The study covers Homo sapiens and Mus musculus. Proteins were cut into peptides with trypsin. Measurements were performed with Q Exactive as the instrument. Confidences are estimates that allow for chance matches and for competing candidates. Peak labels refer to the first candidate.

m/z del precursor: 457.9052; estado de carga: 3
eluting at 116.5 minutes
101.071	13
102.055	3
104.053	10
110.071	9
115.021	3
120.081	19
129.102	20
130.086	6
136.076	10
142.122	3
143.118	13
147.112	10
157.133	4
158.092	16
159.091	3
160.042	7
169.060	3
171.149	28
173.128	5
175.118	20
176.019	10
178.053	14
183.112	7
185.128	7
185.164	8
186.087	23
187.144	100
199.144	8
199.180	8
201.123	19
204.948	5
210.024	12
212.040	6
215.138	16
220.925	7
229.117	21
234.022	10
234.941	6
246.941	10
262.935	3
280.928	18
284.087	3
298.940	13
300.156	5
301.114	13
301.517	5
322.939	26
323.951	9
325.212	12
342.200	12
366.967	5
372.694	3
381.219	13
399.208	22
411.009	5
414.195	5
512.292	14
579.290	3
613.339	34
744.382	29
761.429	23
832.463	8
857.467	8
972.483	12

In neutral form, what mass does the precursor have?
1370.694 Da; that is (m/z − 1.00728) times 3.

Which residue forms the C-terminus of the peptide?
Arginine [R].

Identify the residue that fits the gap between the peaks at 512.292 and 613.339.
The interval measures 101.047 and matches threonine (T), residue mass 101.048.

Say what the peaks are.
y1 175.118, y3 399.208, y4 512.292, y5 613.339, y6 744.382, y6^2 372.694, y7 857.467, y8 972.483, y10^2 579.290, b2 215.138, y1-NH3 158.092, a2 187.144, int(ADL) 300.156, int(NAD) 301.114, int(LNAD) 414.195, imm M 104.053, imm H 110.071

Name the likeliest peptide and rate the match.
TLNADLMTLSHR - 99%